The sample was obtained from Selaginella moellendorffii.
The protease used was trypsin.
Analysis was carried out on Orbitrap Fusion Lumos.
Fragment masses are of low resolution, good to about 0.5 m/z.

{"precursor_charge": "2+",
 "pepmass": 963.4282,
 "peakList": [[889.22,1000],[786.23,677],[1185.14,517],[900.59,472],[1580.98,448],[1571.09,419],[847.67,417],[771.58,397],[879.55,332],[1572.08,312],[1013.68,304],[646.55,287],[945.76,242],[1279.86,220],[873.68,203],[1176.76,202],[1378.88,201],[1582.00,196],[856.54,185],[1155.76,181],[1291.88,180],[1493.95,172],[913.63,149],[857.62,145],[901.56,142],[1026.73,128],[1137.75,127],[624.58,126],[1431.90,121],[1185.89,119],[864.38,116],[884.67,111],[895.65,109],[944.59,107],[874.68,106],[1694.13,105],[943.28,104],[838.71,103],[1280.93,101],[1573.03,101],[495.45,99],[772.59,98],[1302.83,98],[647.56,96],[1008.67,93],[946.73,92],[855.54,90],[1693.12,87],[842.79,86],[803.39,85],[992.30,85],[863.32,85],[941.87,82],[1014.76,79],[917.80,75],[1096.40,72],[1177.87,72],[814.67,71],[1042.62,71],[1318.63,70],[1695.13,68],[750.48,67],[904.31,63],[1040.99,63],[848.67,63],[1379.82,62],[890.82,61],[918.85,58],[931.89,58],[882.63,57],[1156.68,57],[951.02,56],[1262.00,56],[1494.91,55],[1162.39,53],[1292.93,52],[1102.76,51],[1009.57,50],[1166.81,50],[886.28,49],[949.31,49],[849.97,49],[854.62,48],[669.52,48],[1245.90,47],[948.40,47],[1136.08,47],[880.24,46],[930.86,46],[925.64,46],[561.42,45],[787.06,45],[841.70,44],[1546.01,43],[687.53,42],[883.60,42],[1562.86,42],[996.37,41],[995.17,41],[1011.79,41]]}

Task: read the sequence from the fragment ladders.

The precursor is at m/z 963.4282, its charge is 2+, and its neutral mass is 1924.842 Da.

y series, read from the C-terminus, beginning at water plus a proton (19.018):
y? 495.45: +476.43 = residues not identified by this step
y? 624.58: +129.13 = E
y? 771.58: +147.00 = F
y? 900.59: +129.01 = E
y? 1013.68: +113.09 = L/I
y? 1176.76: +163.08 = Y
y? 1291.88: +115.12 = D
y? 1378.88: +87.00 = S
y? 1493.95: +115.07 = D
y? 1580.98: +87.03 = S
y? 1694.13: +113.15 = L/I
MH+ - last y ion: 231.72 = a gap, perhaps C + E, or M + T

b series, read from the N-terminus, beginning at a proton (1.007):
b? 750.48: +749.47 = residues not identified by this step
b? 913.63: +163.15 = Y
b? 1026.73: +113.10 = L/I
b? 1155.76: +129.03 = E
b? 1302.83: +147.07 = F
b? 1431.90: +129.07 = E
b? 1546.01: +114.11 = N
The gap from the last b ion to the whole peptide (MH+, less water) is 361.83, which corresponds to residues not identified by this step

That gives <gap 231.72>LSDSDYLEFEN<gap 361.83>; these steps do not settle the rest. L stands for leucine or isoleucine, which have the same mass.

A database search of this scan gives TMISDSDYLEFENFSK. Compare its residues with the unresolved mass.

The gap of 231.72 is TM, calculated 232.088.
The gap of 361.83 is FSK, calculated 362.195.
The whole peptide comes to 1924.840 Da, against 1924.842 measured.

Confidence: 0.99
Peak annotations: 900.59 is y7; 1580.98 is y13; 847.67 is y14^2; 771.58 is y6; 1013.68 is y8; 646.55 is y10^2; 1176.76 is y9; 1378.88 is y11; 1582.00 is y13+i; 1155.76 is b10; 1291.88 is y10; 1493.95 is y12; 913.63 is b8; 901.56 is y7+i; 1026.73 is b9; 1137.75 is b10-H2O; 624.58 is y5; 1431.90 is b12; 895.65 is b8-H2O; 1694.13 is y14; 495.45 is y4; 772.59 is y6+i; 1302.83 is b11; 1008.67 is b9-H2O; 1014.76 is y8+i; 1177.87 is y9+i; 1695.13 is y14+i; 750.48 is b7; 1379.82 is y11+i; 882.63 is y7-H2O; 1156.68 is b10+i; 1494.91 is y12+i; 1292.93 is y10+i; 1009.57 is b9-H2O+i; 1546.01 is b13; 1562.86 is y13-H2O